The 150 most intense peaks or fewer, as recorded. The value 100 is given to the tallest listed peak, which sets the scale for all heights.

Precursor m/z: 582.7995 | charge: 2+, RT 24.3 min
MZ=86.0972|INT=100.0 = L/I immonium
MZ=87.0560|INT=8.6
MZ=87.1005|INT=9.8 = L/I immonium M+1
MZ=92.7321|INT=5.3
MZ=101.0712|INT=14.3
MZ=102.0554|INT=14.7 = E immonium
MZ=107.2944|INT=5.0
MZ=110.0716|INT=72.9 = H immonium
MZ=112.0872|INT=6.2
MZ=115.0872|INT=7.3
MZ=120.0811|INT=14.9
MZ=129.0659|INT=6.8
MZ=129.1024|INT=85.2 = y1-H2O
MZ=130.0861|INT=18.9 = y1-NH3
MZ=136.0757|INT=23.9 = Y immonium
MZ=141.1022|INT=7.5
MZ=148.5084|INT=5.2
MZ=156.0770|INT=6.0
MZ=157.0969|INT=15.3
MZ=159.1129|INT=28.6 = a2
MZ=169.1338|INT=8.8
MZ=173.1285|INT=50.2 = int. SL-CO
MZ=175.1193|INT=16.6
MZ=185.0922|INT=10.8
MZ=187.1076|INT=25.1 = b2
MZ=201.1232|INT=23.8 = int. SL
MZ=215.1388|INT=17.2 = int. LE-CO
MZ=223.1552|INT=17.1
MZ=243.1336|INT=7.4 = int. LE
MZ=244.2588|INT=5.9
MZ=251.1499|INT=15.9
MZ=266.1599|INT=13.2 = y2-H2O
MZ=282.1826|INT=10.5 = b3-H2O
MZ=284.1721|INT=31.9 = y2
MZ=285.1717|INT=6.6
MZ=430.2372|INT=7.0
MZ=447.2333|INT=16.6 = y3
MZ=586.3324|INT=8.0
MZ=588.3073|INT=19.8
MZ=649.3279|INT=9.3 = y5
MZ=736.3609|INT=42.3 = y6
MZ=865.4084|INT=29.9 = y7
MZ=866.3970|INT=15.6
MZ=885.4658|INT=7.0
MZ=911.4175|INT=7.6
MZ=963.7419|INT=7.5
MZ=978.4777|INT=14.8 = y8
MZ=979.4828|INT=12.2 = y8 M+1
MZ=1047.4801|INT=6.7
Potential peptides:
1. VSLESTTYHK (almost certain)
Mods: none; Calculated monoisotopic mass: 1163.5823 Da; Precursor mass error: +1.9 ppm; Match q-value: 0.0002; Protein's organism: Mus musculus; Measured neutral mass: 1163.584 Da

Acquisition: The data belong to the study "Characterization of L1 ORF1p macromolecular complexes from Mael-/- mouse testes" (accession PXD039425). Sampled organism(s): Mus musculus. Sample details: strain: C57BL/6; material: testis extract; genotype: Mael knockout; time: 3 months of age; treatment: anti-ORF1p immunoprecipitation; rnase treatment: RNase A, T1 and I. The peptides result from digestion with trypsin. MS instrument: Q Exactive | fragmentation: HCD.